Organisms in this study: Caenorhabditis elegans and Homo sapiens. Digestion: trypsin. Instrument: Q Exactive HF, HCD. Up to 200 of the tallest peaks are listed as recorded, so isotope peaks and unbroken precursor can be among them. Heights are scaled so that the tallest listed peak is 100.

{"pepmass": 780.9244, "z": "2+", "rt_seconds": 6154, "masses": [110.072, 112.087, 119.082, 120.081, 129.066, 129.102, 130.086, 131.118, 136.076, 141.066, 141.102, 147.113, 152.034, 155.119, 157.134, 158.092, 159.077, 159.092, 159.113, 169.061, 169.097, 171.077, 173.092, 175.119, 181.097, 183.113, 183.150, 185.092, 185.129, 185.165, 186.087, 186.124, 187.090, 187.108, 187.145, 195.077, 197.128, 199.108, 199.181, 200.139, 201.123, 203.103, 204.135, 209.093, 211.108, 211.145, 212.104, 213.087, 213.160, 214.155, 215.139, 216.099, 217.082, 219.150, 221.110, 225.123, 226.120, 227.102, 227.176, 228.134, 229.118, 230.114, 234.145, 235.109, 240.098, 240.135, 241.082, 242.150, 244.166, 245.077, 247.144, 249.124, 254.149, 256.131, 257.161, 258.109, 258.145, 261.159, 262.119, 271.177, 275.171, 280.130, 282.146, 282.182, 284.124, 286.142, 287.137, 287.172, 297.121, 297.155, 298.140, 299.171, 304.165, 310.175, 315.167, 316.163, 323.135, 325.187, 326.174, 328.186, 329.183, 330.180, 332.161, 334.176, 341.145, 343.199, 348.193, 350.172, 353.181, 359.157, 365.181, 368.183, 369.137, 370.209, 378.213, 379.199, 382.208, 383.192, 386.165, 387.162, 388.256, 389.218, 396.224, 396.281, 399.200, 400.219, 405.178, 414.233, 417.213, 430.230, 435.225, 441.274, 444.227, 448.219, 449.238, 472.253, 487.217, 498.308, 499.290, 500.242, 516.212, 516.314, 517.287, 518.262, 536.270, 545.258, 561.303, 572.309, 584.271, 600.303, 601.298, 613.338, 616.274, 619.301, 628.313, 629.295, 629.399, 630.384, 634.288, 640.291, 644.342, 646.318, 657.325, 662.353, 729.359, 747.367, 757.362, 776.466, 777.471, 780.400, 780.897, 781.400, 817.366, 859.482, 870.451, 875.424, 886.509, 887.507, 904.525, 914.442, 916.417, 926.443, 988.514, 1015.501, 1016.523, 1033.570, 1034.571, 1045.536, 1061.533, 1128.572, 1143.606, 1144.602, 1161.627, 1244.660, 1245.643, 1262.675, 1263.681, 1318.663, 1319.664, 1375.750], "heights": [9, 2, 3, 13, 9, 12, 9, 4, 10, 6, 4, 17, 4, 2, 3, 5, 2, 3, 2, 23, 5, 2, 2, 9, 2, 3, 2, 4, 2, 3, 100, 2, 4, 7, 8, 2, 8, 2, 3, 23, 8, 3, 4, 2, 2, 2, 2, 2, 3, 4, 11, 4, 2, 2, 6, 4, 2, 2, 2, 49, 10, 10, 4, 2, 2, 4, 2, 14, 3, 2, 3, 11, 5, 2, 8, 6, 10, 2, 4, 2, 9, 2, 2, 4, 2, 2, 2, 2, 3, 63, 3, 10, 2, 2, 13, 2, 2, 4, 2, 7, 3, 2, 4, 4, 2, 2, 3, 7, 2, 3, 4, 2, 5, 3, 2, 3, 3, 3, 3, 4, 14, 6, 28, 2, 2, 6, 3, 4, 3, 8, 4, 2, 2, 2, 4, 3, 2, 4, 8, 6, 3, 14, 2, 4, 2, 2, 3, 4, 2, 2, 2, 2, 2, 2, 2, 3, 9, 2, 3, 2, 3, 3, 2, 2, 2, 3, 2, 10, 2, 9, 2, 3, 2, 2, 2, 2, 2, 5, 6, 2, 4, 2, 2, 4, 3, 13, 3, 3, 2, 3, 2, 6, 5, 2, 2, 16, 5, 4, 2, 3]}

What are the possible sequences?
#1 GQITQEQFLQLQK - high

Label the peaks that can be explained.
m/z 147.113: y1
m/z 275.171: y2
m/z 388.256: y3
m/z 516.314: y4
m/z 629.399: y5
m/z 776.466: y6
m/z 904.525: y7
m/z 1033.570: y8
m/z 517.287: y8++
m/z 1161.627: y9
m/z 1262.675: y10
m/z 1375.750: y11
m/z 186.087: b2
m/z 299.171: b3
m/z 400.219: b4
m/z 657.325: b6
m/z 1045.536: b9
m/z 129.102: y1-H2O
m/z 130.086: y1-NH3
m/z 257.161: y2-H2O
m/z 258.145: y2-NH3
m/z 499.290: y4-NH3
m/z 887.507: y7-NH3
m/z 1143.606: y9-H2O
m/z 1144.602: y9-NH3
m/z 572.309: y9-H2O++
m/z 1244.660: y10-H2O
m/z 1245.643: y10-NH3
m/z 169.061: b2-NH3
m/z 282.146: b3-NH3
m/z 382.208: b4-H2O
m/z 383.192: b4-NH3
m/z 640.291: b6-NH3
m/z 914.442: b8-H2O
m/z 158.092: a2
m/z 271.177: a3
m/z 325.187: int(QIT-H2O)
m/z 341.145: int(TQE-H2O)
m/z 343.199: int(QIT)
m/z 359.157: int(TQE)
m/z 370.209: int(QLQ)
m/z 386.165: int(QEQ)
m/z 389.218: int(QFL)
m/z 405.178: int(EQF)
m/z 487.217: int(TQEQ)
m/z 518.262: int(EQFL)
m/z 120.081: imm. F
m/z 187.090: b2 13C
m/z 777.471: y6 13C
m/z 1034.571: y8 13C
m/z 1263.681: y10 13C

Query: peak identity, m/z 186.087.
m/z 186.087 = b2; the first 2 residues (GQ), charge 1+.

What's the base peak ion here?
The m/z 186.087 peak is b2, meaning the first 2 residues (GQ), charge 1+.

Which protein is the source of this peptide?
DIOX_N domain-containing protein (lin-40, O61907, Caenorhabditis elegans), residues 707 to 719.